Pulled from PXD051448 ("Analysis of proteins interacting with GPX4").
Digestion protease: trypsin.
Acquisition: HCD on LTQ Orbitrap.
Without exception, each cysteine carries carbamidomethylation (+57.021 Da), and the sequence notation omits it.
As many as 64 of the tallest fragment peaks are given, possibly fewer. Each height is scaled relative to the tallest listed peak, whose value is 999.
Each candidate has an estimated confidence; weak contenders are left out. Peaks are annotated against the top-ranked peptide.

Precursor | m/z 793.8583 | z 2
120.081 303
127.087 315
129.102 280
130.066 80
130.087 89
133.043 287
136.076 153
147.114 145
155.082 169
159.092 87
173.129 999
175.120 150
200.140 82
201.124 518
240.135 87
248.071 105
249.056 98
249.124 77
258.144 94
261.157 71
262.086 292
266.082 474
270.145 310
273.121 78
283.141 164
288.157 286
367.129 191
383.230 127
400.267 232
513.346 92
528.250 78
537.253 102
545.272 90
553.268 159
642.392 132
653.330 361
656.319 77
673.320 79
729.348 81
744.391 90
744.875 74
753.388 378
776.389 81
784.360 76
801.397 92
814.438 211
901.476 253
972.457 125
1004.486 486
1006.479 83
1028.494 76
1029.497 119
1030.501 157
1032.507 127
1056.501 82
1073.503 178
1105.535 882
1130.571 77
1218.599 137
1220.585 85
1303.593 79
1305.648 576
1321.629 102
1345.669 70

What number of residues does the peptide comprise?
The peptide has 13 residues.

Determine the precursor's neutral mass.
In daltons, 1585.702, from (m/z − 1.00728) × 2.

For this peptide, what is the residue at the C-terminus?
Serine (S).

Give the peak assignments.
y2 = 266.08, y3 = 367.13, b2 = 258.14, b4 = 545.27, b5 = 673.32, b6 = 801.40, b8 = 972.46, b9 = 1073.50, b9(2+) = 537.25, b10 = 1220.59, b11 = 1321.63, y2-H2O = 248.07, b2-H2O = 240.14, b4-NH3 = 528.25, b6-NH3 = 784.36, b11-H2O = 1303.59, imm(F) = 120.08, imm(C(cam)) = 133.04, imm(W) = 159.09

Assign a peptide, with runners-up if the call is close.
- KETWQQGNTFTCS (prob. 90%)

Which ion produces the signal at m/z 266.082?
The peak at m/z 266.082 is y2: the last 2 residues (CS), charge 1+.

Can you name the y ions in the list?
y2 and y3.

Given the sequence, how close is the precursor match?
The error is +11.9 ppm relative to the theoretical m/z of 793.8488.